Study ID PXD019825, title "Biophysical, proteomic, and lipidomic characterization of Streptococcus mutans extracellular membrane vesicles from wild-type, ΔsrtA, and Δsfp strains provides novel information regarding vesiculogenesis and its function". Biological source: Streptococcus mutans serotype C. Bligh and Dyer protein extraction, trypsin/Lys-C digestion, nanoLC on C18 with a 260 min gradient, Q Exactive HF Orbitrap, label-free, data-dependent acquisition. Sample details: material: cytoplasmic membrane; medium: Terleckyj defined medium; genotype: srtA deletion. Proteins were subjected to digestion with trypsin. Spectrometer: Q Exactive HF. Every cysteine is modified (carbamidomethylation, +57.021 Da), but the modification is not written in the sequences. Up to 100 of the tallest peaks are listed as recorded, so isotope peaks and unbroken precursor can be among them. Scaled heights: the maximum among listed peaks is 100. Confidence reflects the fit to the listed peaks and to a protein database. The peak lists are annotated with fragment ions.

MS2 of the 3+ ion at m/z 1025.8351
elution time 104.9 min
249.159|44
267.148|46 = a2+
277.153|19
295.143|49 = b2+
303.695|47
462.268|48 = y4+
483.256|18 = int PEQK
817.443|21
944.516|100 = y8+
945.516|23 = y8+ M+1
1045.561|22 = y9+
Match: FFMVDKQGLLFDDMDDLTPEQKPFAK - 0.60